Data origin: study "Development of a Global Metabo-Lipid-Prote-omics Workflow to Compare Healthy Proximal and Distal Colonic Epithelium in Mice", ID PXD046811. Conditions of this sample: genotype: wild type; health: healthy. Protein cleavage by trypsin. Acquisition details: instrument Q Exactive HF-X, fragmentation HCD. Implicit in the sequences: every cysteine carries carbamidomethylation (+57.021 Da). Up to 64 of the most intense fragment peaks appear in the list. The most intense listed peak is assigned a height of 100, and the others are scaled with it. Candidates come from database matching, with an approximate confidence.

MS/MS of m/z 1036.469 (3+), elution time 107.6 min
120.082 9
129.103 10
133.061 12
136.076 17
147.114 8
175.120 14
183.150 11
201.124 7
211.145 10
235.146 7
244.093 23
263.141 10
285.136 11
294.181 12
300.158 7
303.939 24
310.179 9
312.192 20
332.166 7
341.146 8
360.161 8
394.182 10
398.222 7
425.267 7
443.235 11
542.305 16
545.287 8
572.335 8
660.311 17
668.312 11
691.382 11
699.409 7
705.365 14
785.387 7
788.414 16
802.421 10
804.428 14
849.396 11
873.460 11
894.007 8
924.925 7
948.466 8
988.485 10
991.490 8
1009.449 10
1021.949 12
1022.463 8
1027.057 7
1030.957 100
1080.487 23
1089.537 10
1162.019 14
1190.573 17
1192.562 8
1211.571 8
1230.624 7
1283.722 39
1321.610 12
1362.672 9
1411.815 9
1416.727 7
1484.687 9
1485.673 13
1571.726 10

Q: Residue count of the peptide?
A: Peptide length = 27 residues.

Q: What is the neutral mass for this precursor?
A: The neutral mass is 3106.385 Da, from (m/z − 1.00728) × 3.

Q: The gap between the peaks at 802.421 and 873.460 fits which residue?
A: For a gap of 71.039, the match is alanine (A), with residue mass 71.037.

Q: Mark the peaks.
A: 175.120 = y1, 425.267 = y3, 572.335 = y4, 802.421 = y6, 873.460 = y7, 988.485 = y8, 1089.537 = y9, 1190.573 = y10, 1321.610 = y11, 1484.687 = y12, 1571.726 = y13, 924.925 = y16 2+, 1030.957 = y18 2+, 1080.487 = y19 2+, 1162.019 = y20 2+, 1211.571 = y21 2+, 244.093 = b2, 341.146 = b3, 785.387 = b7, 948.466 = b8, 1021.949 = y18-H2O 2+, 668.312 = b6-H2O, 183.150 = int(PL-CO), 211.145 = int(PL), 235.146 = int(VY-CO), 263.141 = int(VY), 294.181 = int(PLT-H2O), 312.192 = int(PLT), 332.166 = int(TMV), 394.182 = int(MVY), 398.222 = int(FLH), 443.235 = int(PLTM), 542.305 = int(PLTMV), 705.365 = int(PLTMVY), 120.082 = imm(F), 136.076 = imm(Y)

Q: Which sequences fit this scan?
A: DQPLTMVYVPDGGYSYMTTDATEFLHR
P(correct): 90%